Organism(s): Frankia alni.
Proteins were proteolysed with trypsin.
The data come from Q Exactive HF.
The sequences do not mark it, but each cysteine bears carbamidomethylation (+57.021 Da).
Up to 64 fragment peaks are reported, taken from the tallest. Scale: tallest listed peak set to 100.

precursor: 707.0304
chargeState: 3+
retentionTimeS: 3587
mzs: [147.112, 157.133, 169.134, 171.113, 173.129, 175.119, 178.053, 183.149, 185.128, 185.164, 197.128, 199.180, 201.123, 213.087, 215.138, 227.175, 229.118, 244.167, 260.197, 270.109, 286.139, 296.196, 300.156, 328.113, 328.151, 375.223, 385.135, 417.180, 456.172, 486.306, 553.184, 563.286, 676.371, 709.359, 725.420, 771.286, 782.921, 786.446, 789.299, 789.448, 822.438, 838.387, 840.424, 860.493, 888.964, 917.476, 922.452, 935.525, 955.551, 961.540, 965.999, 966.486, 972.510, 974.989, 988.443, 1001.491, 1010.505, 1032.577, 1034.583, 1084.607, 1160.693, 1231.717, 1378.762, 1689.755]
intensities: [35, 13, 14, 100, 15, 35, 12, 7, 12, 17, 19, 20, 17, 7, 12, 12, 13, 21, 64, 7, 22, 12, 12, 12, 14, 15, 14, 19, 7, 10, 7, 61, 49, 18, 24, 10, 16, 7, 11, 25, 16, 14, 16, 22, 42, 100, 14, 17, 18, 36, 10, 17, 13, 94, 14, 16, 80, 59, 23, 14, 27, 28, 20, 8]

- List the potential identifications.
  - VADGPDDAFAKATAILGMDIK - 0.99

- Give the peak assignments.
  147.11 y1+ | 157.13 internal AI-CO | 171.11 b2+ | 185.13 internal AI | 199.18 internal IL-CO | 201.12 internal DI-CO | 213.09 internal PD | 227.18 internal IL | 229.12 internal DI | 260.20 y2+ | 270.11 internal DGP | 286.14 b3+ | 328.11 internal PDD | 375.22 y3+ | 385.14 internal DGPD | 417.18 internal LGMD | 563.29 y5+ | 676.37 y6+ | 725.42 y14++ | 782.92 y15++ | 789.45 y7+ | 840.42 y16++ | 860.49 y8+ | 888.96 y17++ | 917.48 y18++ | 961.54 y9+ | 966.00 y19-H2O++ | 966.49 y19-NH3++ | 974.99 y19++ | 1001.49 y20-H2O++ | 1010.51 y20++ | 1032.58 y10+ | 1231.72 y12+ | 1378.76 y13+

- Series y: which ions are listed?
  y1, y2, y3, y5, y6, y7, y8, y9, y10, y12, y13, y14, y15, y16, y17, y18, y19 and y20.